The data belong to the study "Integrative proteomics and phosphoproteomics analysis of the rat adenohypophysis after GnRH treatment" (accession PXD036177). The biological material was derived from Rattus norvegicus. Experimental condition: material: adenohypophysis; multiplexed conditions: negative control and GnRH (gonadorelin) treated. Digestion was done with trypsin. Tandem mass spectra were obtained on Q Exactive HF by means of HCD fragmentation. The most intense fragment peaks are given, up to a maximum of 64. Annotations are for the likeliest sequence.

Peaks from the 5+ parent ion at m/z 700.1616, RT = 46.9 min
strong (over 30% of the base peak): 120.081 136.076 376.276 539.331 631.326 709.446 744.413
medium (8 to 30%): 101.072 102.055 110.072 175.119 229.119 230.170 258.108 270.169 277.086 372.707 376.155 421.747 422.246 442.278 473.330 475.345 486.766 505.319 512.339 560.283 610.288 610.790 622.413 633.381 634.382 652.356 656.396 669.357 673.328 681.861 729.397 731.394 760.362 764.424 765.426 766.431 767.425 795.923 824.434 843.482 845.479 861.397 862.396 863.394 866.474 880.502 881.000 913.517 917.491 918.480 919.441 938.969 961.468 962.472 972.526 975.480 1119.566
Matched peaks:
y1	175.119
y4	442.278
y5	539.331
y5^2	270.169
y8	917.491
b4	560.283
b5	631.326
b6	744.413
b7	843.482
b8	972.526
b9	1119.566
int. DAA	258.108
int. VEM[Oxidation]	376.155
int. PGK[TMT6plex]	512.339
imm Q	101.072
imm E	102.055
imm F	120.081
imm Y	136.076
cleaved tag	230.170
Call: [TMT6plex]-SGDAAIVEM[Oxidation]VPGK[TMT6plex]PMC[Carbamidomethyl]VESFSQYPPLGR
Probability correct: 0.70
Alternatives: [TMT6plex]-SGDAAIVEMVPGK[TMT6plex]PM[Oxidation]C[Carbamidomethyl]VESFSQYPPLGR, 0.20
Observed mass: 3495.772 Da